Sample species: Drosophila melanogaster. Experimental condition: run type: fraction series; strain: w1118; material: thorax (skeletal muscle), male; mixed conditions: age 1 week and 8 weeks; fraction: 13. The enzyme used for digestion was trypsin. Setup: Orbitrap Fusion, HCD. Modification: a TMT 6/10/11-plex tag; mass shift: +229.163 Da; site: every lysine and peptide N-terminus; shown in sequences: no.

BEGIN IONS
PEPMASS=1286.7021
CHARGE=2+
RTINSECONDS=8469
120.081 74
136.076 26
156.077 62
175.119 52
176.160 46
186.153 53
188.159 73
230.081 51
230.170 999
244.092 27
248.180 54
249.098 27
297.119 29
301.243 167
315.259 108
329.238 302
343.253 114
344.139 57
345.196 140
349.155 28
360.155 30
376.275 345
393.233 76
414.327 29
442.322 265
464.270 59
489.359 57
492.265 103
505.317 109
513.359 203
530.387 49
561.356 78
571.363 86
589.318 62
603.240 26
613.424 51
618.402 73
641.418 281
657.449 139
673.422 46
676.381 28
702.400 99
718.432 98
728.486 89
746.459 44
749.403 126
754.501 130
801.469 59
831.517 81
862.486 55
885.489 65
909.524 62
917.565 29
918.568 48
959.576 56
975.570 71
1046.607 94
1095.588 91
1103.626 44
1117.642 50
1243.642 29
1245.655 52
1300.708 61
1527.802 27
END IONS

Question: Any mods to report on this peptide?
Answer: None to report.

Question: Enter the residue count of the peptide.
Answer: A total of 18 residues.

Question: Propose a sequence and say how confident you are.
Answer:
* VIAQLYEAFNVGEYQLEK - near certain, 99%

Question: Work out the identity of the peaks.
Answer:
Imm-F 120.081
Imm-Y 136.076
whole tag 230.170
a1 301.243
b1 329.238
y1 376.275
a2 414.327
b2 442.322
y2 505.317
b3 513.359
a4 613.424
y3 618.402
b4 641.418
y4 746.459
b5 754.501
y5 909.524
b6 917.565
b7 1046.607
y7 1095.588
b8 1117.642

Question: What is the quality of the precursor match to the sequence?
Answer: theoretical_mz=1286.7068; error=-3.6 ppm.

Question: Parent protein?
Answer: Calcium uniporter protein, mitochondrial (MCU, Q8IQ70), residues 181 to 198.

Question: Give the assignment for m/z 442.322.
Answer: The ion observed at m/z 442.322 is b2. It represents the first 2 residues (VI), charge 1+.

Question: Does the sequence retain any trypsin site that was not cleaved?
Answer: None were missed.